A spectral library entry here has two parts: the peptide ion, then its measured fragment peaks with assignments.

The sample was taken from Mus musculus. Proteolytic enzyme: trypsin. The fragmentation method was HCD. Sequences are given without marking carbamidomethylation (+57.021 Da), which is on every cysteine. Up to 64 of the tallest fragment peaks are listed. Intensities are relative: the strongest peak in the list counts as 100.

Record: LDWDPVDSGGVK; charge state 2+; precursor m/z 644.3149
110.072|13.3
120.081|6.0
129.103|14.3 = y1-H2O
130.065|8.7
130.087|5.5 = y1-NH3
132.081|2.4
136.076|25.3
141.103|2.5
147.113|8.0 = y1
155.118|2.2
159.092|52.5 = Imm-W
169.134|5.6 = int(PV-CO)
173.129|9.9
175.119|2.6
183.113|10.2
187.087|3.2
193.098|20.6
197.129|2.3 = int(PV)
200.140|10.6
201.124|18.2 = a2
209.104|2.7
211.108|7.4 = b2-H2O
215.140|2.2
221.092|7.7
226.309|2.3
228.135|21.6
229.119|16.5 = b2
234.145|8.4
235.108|2.2
274.120|7.0 = int(DW-CO)
284.103|2.5
285.088|20.7
290.114|3.2
302.114|18.2 = int(DW)
303.203|2.4 = y3
308.124|5.6
312.156|8.7 = int(DPV)
360.225|2.2 = y4
379.706|16.8 = y8++
381.215|6.7
415.196|2.2 = b3
416.179|2.4
417.141|7.6 = int(DWD)
447.257|18.8 = y5
513.230|5.5 = int(PVDSGG)
530.225|3.3 = b4
562.286|14.2 = y6
584.306|6.0
608.342|7.7
612.301|2.5
630.312|2.3
661.352|7.8 = y7
668.325|2.3
737.384|8.1
758.405|100.0 = y8
783.353|2.9
866.429|14.9
873.430|23.2 = y9
946.415|6.1
979.516|2.6
989.490|4.7
1059.507|11.4 = y10
1066.545|5.5
1174.537|8.1 = y11
Probability correct: 0.99